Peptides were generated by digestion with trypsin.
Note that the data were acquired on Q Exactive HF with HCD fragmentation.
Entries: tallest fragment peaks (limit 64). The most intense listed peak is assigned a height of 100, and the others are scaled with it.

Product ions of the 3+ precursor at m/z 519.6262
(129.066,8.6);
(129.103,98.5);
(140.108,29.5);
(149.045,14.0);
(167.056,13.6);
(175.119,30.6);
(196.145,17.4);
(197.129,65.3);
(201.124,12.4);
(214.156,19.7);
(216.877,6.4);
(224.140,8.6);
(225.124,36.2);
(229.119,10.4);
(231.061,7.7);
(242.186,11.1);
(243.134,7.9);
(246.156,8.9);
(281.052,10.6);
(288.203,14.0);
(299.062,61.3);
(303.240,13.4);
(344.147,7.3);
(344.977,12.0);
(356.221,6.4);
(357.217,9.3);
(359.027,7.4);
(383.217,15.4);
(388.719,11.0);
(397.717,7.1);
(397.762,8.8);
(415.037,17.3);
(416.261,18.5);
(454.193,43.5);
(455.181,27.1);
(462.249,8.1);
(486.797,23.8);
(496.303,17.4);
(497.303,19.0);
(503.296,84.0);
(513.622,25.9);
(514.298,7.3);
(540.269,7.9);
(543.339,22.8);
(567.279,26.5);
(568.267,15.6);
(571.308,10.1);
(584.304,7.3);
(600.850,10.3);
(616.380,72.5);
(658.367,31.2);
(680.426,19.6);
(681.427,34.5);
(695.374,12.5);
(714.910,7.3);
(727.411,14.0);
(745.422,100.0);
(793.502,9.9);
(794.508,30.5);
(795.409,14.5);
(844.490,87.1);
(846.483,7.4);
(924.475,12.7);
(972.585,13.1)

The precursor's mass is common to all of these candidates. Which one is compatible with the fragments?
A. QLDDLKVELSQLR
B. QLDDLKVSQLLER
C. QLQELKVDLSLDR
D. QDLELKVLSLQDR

A; QLDDLKVELSQLR. Number of matched b and y ions: 14 for A, 9 for B, 3 for C and 4 for D.

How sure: 99%
Interpreted peaks: 175.119 is y(1), 288.203 is y(2), 416.261 is y(3), 503.296 is y(4), 616.380 is y(5), 745.422 is y(6), 844.490 is y(7), 972.585 is y(8), 486.797 is y(8)++, 543.339 is y(9)++, 600.850 is y(10)++, 658.367 is y(11)++, 714.910 is y(12)++, 571.308 is b(10)++, 727.411 is y(6)-H2O, 224.140 is b(2)-H2O, 225.124 is b(2)-NH3, 454.193 is b(4)-H2O, 455.181 is b(4)-NH3, 567.279 is b(5)-H2O, 568.267 is b(5)-NH3, 695.374 is b(6)-H2O, 924.475 is b(8)-NH3, 462.249 is b(8)-H2O++, 214.156 is a(2), 513.622 is parent-H2O+++, 201.124 is int. LS, 229.119 is int. LD, 231.061 is int. DD, 242.186 is int. LK, 243.134 is int. EL, 344.147 is int. LDD